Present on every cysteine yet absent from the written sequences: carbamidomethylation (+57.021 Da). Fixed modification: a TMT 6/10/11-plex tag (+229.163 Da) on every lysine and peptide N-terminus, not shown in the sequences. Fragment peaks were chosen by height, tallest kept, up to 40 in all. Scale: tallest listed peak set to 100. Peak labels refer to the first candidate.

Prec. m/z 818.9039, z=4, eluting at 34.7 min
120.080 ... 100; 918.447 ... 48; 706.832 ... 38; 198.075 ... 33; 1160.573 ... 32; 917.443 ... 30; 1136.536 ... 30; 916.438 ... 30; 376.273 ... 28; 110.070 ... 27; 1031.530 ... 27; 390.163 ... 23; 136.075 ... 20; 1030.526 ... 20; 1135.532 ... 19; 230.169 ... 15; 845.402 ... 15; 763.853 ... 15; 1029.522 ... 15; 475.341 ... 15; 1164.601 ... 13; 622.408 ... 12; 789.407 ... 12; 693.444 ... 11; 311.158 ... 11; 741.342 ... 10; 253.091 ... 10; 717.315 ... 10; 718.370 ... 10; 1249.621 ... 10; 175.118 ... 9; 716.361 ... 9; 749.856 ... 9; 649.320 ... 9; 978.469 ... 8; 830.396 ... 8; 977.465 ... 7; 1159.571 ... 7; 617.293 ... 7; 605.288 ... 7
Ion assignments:
* 120.080 = Imm-F
* 136.075 = Imm-Y
* 230.169 = cleaved tag
* 376.273 = y1
* 475.341 = y2
* 617.293 = b3
* 622.408 = y3
* 693.444 = y4
* 716.361 = b4
* 845.402 = b5
* 916.438 = b6
* 917.443 = b6 13C
* 1029.522 = b7
Assignment: EEEVEALLAGQEDSNGCINYEAFVK (prob. 90%)
Modified residues: only the fixed ones
Molecular formula: C136[13C]8H224N32[15N]2O50S
Monoisotopic mass: 3271.5960 Da
Matched intensity: 40%
Cleavages seen: 9 of 24
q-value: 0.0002
Precursor neutral mass: 3271.586 Da
Order not shown by the fragments: E1-E3, L8-E21

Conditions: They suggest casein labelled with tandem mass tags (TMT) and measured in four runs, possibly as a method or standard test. The peptides result from digestion with trypsin. Fragmentation: HCD.